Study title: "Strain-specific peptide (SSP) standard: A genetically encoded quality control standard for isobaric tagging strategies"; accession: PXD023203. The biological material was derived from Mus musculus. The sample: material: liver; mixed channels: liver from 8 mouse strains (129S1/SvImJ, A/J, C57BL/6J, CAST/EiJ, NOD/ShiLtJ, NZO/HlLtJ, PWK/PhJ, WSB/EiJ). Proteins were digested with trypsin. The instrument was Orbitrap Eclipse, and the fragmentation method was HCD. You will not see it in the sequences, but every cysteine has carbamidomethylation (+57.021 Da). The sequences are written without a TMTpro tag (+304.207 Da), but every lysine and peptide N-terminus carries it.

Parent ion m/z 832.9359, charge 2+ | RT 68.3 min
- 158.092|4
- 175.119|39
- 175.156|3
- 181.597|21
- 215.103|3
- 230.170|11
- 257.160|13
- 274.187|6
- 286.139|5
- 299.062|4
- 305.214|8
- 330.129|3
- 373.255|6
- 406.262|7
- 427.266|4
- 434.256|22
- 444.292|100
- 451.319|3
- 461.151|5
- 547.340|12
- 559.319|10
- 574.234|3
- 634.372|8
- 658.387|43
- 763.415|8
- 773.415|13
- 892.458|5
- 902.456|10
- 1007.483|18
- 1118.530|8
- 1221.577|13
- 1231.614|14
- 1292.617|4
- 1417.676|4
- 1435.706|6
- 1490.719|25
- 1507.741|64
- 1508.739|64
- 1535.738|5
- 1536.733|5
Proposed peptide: ELSEEDVDAVVR
Estimated probability: 99%
Alternatives: none found
Precursor mass error: -1.0 ppm
Intensity explained: 64%
Source protein: Amine sulfotransferase (Sult3a1, O35403)
Residues: 207-218
Order taken from the database: none
Fragment assignments:
- y(1)-NH3, 158.092
- y(1), 175.119
- int DV, 215.103
- y(2)-NH3, 257.160
- y(2), 274.187
- int VDA, 286.139
- whole tag, 305.214
- int DVD, 330.129
- y(3), 373.255
- a(1), 406.262
- y(4)-NH3, 427.266
- b(1), 434.256
- y(4), 444.292
- int SEED, 461.151
- b(2), 547.340
- y(5), 559.319
- b(3), 634.372
- y(6), 658.387
- b(4), 763.415
- y(7), 773.415
- b(5), 892.458
- y(8), 902.456
- b(6), 1007.483
- y(10), 1118.530
- b(8), 1221.577
- y(11), 1231.614
- b(9), 1292.617